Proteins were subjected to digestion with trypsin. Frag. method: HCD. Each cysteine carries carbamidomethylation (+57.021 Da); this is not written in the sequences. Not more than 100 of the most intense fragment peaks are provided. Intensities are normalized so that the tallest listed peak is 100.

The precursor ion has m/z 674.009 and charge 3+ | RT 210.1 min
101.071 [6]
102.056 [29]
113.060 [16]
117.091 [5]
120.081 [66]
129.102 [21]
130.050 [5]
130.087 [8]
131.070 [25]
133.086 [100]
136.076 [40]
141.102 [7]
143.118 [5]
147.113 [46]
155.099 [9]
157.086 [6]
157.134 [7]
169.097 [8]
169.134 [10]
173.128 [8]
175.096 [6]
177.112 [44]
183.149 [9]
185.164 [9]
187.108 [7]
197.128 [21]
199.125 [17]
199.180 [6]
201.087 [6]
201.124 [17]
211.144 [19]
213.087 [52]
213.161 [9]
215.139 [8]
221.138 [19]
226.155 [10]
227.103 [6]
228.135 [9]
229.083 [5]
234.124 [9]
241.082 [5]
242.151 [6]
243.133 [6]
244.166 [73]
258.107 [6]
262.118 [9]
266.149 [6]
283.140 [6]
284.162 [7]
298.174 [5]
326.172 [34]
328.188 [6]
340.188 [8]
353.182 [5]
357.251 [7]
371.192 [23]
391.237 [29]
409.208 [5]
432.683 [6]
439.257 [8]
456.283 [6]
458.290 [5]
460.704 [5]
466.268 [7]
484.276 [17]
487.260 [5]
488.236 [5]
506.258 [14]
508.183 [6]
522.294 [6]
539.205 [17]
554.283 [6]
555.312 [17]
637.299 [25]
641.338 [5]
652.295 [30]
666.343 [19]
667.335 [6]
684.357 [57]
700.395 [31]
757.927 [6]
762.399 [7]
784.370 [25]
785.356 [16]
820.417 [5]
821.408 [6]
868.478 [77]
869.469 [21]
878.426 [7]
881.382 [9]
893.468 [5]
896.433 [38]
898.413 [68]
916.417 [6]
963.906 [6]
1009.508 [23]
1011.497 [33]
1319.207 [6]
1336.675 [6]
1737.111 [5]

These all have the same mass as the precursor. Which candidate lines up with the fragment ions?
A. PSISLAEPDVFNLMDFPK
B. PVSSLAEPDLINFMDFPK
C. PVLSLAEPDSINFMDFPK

Chosen: B (PVSSLAEPDLINFMDFPK).

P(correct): 99%
Peak assignments: imm(E) 102.056; imm(F) 120.081; y1-H2O 129.102; y1-NH3 130.087; y1 147.113; int. VS-H2O 169.097; a2 169.134; int. SL-CO 173.128; int. VS 187.108; b2 197.128; int. AE 201.087; int. SL 201.124; int. PD 213.087; y2-H2O 226.155; int. EP 227.103; int. IN 228.135; int. NF-CO 234.124; y2 244.166; int. NF 262.118; b3-H2O 266.149; b3 284.162; int. PDL 326.172; b4-H2O 353.182; b4 371.192; y3 391.237; int. PDLI 439.257; a5 456.283; b5-H2O 466.268; b5 484.276; y4 506.258; int. NFMD 508.183; y9-NH3++ 554.283; b6 555.312; y5 637.299; b7-H2O 666.343; b7 684.357; y6 784.370; b9-H2O 878.426; y7-NH3 881.382; b9 896.433; y7 898.413; b10 1009.508; y8 1011.497; y11 1336.675